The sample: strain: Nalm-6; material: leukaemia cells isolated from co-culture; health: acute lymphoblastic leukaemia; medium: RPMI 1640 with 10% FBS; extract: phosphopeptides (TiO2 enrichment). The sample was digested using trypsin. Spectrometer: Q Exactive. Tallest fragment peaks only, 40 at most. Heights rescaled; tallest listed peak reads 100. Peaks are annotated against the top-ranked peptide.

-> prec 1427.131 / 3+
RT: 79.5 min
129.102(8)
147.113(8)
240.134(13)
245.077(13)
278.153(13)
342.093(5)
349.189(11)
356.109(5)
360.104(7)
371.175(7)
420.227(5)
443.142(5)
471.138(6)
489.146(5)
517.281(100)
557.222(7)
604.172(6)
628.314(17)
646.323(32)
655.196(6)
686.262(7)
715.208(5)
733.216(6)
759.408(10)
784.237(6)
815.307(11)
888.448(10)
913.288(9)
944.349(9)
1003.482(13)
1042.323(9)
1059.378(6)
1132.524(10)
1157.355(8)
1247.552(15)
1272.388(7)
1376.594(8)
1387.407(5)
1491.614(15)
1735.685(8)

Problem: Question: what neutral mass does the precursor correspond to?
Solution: 4278.371 Da, the result of (m/z minus 1.00728) times 3.

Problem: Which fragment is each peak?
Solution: [(147.11, "y1+"), (278.15, "y2+"), (349.19, "y3+"), (420.23, "y4+"), (517.28, "y5+"), (646.32, "y6+"), (759.41, "y7+"), (888.45, "y8+"), (1003.48, "y9+"), (1132.52, "y10+"), (1247.55, "y11+"), (1376.59, "y12+"), (1491.61, "y13+"), (1735.69, "y15+"), (655.20, "b5+"), (784.24, "b6+"), (913.29, "b7+"), (1042.32, "b8+"), (1157.36, "b9+"), (1272.39, "b10+"), (1387.41, "b11+"), (129.10, "y1-H2O+"), (628.31, "y6-H2O+"), (240.13, "b2-H2O+"), (557.22, "b5-H3PO4+"), (686.26, "b6-H3PO4+"), (815.31, "b7-H3PO4+"), (944.35, "b8-H3PO4+"), (1059.38, "b9-H3PO4+"), (245.08, "internal ED"), (342.09, "internal EDD-H2O"), (360.10, "internal EDD"), (371.18, "internal PAAM"), (489.15, "internal EEDD")]

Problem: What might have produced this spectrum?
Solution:
1. KEDS[Phospho]DEEEDDDS[Phospho]EEDEEDDEDEDEDEDEIEPAAMK | 0.99